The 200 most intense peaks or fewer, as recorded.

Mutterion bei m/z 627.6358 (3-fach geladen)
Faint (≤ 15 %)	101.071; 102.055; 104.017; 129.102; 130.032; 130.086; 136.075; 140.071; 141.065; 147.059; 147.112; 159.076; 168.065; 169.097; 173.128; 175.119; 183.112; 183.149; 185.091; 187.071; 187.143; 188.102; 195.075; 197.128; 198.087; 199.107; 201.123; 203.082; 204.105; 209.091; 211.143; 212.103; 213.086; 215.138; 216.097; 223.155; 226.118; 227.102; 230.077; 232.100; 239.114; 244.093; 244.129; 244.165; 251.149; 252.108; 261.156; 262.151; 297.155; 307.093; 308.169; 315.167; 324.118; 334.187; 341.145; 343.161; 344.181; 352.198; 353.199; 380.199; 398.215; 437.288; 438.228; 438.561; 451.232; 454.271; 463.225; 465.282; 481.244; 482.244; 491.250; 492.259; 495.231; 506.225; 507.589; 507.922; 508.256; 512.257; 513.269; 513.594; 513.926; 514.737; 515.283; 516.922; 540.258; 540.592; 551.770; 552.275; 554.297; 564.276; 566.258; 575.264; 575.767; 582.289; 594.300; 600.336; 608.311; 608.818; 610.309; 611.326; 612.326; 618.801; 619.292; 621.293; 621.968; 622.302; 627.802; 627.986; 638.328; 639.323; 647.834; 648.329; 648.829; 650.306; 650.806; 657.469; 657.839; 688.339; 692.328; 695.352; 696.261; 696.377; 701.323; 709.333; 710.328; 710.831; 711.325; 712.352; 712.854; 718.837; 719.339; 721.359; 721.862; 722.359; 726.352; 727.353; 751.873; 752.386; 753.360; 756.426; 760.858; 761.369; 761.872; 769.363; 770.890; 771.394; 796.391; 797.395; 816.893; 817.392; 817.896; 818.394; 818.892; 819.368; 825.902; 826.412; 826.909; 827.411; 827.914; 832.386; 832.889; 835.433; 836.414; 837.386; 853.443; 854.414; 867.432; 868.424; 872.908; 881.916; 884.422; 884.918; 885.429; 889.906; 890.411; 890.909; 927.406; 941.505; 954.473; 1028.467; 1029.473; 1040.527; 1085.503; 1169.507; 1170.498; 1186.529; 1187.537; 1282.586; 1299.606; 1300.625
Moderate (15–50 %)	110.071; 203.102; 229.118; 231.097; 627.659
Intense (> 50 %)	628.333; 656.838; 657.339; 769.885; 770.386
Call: TEITHLGTC(pam)QDVNHNK (90%)
Elemental formula: C77H125N25O28S
Mass error: +0.5 ppm
Bond coverage: 14 of 15
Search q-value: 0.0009
From protein: Desmoplakin (Dsp, E9Q557)
Protein positions: 650-665
Species: Mus musculus
Measured neutral mass: 1879.886 Da
Interpreted peaks:
immonium Q	101.07
immonium E	102.06
immonium H	110.07
y1-18	129.10
y1-17	130.09
y1	147.11
a2	203.10
a2 M+1	204.11
b2-18	213.09
b2	231.10
b2 M+1	232.10
y2-17	244.13
y2	261.16
internal HLG	308.17
internal ITH-18	334.19
internal QDV	343.16
b3	344.18
internal ITH	352.20
internal ITH M+1	353.20
y3	398.22
internal ITHL	465.28
internal EITH	481.24
y4-17	495.23
y8-17(2+)	506.23
y4	512.26
y8(2+)	514.74
a5	554.30
b5-18	564.28
b5	582.29
y5-17	594.30
y5	611.33
y5 M+1	612.33
precursor-17(3+)	621.97
precursor-17(3+) M+1	622.30
y11(2+)	650.31
y11(2+) M+1	650.81
y6-17	709.33
y12-17(2+)	710.33
y12-17(2+) M+1	710.83
y12(2+)	718.84
y12(2+) M+1	719.34
y6	726.35
y6 M+1	727.35
b7	752.39
y13-17(2+)	760.86
y13(2+)	769.36
y14-18(2+)	816.89
y14-18(2+) M+1	817.39
y14-18(2+) M+2	817.90
y14-18(2+) M+3	818.39
y14(2+)	825.90
y14(2+) M+1	826.41
y14(2+) M+2	826.91
y14(2+) M+3	827.41
b8-18	835.43
y7-17	837.39
b8	853.44
y7	854.41
y15-17(2+)	881.92
y8	1028.47
y8 M+1	1029.47
y10-17	1169.51
y10	1186.53
y10 M+1	1187.54
y11-17	1282.59
y11	1299.61

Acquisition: The sample comes from Mus musculus. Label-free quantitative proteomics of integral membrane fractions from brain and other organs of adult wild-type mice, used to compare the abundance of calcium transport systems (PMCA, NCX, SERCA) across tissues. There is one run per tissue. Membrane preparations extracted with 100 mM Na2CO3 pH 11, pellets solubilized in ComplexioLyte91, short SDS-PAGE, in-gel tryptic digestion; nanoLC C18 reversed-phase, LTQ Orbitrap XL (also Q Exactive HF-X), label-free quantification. Sample conditions: genotype: wild type; material: intestine; extract: integral membrane fraction (carbonate-extracted); time: adult. Digestion enzyme: trypsin.